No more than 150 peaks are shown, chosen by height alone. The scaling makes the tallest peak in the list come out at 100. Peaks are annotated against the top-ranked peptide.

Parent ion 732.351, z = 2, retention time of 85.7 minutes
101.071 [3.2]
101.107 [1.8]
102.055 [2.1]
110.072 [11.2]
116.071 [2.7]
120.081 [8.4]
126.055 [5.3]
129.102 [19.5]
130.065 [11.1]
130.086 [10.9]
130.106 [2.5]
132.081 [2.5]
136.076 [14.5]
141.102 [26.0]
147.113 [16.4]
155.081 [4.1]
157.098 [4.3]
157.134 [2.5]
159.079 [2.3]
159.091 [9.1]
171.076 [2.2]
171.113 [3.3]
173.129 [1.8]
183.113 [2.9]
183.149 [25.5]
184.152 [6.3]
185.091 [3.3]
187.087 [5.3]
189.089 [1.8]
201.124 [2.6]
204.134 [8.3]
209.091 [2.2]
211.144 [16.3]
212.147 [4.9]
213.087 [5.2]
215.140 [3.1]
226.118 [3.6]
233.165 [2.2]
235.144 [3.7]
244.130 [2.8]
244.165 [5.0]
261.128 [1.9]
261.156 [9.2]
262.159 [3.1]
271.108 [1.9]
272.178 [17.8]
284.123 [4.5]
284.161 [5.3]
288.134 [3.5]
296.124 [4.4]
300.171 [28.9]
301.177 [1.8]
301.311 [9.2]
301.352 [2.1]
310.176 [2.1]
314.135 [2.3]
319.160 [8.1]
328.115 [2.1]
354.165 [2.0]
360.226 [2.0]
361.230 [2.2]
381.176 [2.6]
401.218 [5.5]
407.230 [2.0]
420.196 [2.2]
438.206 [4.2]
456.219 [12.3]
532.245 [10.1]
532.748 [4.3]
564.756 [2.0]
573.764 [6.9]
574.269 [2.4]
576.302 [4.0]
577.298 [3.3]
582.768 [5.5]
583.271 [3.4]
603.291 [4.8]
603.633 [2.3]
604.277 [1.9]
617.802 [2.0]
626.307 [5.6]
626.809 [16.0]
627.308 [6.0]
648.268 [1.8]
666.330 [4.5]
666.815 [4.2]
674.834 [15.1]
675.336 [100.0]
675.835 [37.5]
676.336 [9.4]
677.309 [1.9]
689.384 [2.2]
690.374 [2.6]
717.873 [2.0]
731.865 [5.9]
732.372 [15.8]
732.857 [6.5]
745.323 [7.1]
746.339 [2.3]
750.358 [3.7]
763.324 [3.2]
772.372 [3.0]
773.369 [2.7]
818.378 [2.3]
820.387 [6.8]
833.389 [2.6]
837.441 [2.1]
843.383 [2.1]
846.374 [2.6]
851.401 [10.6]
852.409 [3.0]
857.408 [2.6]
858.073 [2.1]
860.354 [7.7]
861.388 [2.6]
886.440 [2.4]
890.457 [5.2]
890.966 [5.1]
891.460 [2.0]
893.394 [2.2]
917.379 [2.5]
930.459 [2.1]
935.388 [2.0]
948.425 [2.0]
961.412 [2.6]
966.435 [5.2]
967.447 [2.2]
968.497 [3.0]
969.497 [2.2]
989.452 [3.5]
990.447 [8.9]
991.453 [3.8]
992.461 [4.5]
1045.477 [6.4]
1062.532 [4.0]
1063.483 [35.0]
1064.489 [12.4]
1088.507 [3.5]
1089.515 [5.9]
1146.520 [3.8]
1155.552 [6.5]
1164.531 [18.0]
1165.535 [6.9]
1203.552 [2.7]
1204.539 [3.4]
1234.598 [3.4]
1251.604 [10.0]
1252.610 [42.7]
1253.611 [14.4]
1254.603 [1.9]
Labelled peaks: y1 +K at 147.11 | y2 +G at 204.13 | y3 +N(+0.98) at 319.16 | y4 +H at 456.22 | y5 +F at 603.29 | y6 +F at 750.36 | y7 +T at 851.40 | y8 +D at 966.44 | y9 +P at 1063.48 | y9^2 at 532.25 | y10 +T at 1164.53 | y10^2 at 582.77 | b2 +IW at 300.17 | b3 +T at 401.22 | y1-H2O at 129.10 | y1-NH3 at 130.09 | y4-H2O at 438.21 | y7-H2O at 833.39 | y8-H2O at 948.43 | y9-H2O at 1045.48 | y10-H2O at 1146.52 | y10-H2O^2 at 573.76 | a2 at 272.18 | internal-TPD-H2O at 296.12 | internal-TPD at 314.14 | immonium K at 101.11 | immonium H at 110.07 | immonium F at 120.08 | immonium W at 159.09 | y1-H2O 13C at 130.11 | b2 13C at 301.18 | y9^2 13C at 532.75 | y10-H2O^2 13C at 574.27 | y10^2 13C at 583.27 | y7 13C at 852.41 | y8 13C at 967.45 | y9 13C at 1064.49 | y10 13C at 1165.54
Proposed sequence: IWTPDTFFHN(+0.98)GK (99%)
Modified residues: deamidation on N10; Calculated mass: 1462.6881 Da; Bond coverage: 10 of 11; Precursor neutral mass: 1462.687 Da

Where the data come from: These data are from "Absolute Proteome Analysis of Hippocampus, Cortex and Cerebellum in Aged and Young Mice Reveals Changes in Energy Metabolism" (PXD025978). Organism of origin: Mus musculus. Sample details: strain: C57BL/10J; extract: SDS lysate, MED FASP LysC and trypsin digest. The peptides result from digestion with trypsin. The peptide ions were fragmented by HCD; the mass spectrometer was Q Exactive HF.